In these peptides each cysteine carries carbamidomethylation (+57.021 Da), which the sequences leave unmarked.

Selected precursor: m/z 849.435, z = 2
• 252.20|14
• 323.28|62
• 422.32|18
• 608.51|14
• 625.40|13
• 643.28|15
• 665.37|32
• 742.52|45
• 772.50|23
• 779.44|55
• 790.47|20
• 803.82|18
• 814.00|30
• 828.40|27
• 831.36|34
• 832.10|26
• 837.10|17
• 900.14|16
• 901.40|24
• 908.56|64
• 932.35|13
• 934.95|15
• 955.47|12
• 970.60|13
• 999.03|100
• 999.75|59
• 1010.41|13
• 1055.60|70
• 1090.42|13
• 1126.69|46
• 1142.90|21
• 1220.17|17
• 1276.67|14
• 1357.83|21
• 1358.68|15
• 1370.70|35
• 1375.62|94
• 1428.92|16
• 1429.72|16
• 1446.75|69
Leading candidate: TIIDEAFENGWVAPK[+8.0142]
P(correct): 99%
Modifications: a heavy SILAC label on K15; Elemental formula: C72[13C]6H116N16[15N]2O24; Monoisotopic mass: 1696.8552 Da; Share of listed intensity explained: 61%; Backbone bonds with an ion: 11 of 14; Protein's organism: Staphylococcus aureus
Peak identities:
  252.20 y2
  323.28 y3
  422.32 y4
  608.51 y5
  665.37 y6
  779.44 y7
  908.56 y8
  1055.60 y9
  1126.69 y10
  1370.70 y12
  742.52 y13 2+
  643.28 b6
  790.47 b7
  1090.42 b10
  1276.67 b11
  1375.62 b12
  1446.75 b13
  625.40 b6-H2O
  772.50 b7-H2O
  901.40 b8-H2O
  1357.83 b12-H2O

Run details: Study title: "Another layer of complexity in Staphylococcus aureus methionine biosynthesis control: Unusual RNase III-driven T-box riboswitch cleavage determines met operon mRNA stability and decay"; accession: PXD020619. Species sampled: Staphylococcus aureus subsp. aureus str. Newman. Sample conditions: strain: Newman; material: cells; medium: chemically defined medium without methionine; treatment: methionine addition after methionine deprivation; dose: 10 mM methionine. Proteolytic enzyme: trypsin. Low-resolution MS/MS; allow 0.5 m/z on fragment masses.